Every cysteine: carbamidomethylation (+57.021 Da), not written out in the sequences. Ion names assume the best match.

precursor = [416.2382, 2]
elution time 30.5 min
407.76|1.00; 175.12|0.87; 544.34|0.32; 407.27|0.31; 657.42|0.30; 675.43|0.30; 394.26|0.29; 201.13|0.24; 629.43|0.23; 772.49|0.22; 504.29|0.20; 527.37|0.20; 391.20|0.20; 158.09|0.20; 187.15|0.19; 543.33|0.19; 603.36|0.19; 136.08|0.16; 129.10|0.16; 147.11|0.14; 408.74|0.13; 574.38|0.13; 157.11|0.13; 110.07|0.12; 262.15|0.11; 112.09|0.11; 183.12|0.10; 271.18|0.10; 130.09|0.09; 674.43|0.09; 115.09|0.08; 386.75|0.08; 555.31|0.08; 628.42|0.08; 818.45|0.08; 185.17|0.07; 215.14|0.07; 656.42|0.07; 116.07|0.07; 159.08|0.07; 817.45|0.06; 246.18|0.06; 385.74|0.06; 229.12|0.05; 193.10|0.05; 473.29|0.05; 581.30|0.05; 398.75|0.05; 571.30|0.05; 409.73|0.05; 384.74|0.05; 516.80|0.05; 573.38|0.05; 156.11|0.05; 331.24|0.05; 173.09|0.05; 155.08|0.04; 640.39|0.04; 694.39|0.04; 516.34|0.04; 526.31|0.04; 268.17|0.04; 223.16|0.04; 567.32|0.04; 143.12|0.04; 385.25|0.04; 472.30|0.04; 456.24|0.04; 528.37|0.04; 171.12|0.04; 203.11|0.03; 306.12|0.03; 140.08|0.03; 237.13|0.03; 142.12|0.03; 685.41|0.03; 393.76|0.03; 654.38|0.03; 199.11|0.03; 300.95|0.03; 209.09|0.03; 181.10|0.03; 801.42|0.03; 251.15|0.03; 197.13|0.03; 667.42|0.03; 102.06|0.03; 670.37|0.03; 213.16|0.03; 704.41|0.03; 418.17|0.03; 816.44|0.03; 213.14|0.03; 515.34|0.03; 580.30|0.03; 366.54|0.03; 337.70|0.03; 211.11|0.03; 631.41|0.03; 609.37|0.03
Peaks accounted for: 175.12 [y1] | 262.15 [y2] | 391.20 [y3] | 504.29 [y4] | 603.36 [y5] | 229.12 [b2] | 157.11 [y1-H2O] | 158.09 [y1-NH3] | 211.11 [b2-H2O] | 102.06 [a1] | 201.13 [a2] | 112.09 [Imm-R-NH3]
Call: EVVIESR [strong]
Modified residues: none; Formula: C35H62N10O13; Monoisotopic mass: 830.4498 Da; Error: +14.5 ppm; Protein match: 3'-5' exonuclease DinG (dinG, A0AAW9K8G3); Protein positions: 230-236; Stretches of unproven order: E1-V2

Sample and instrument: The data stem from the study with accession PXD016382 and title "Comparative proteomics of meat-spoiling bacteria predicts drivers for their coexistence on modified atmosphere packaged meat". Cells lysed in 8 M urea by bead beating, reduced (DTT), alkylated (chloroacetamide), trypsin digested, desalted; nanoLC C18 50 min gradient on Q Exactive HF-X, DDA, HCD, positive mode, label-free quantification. Sample details: material: bacterial cells; medium: meat simulation medium; time: exponential growth phase. Protease for the digest: trypsin. Note that the data were acquired on Q Exactive HF-X with HCD fragmentation.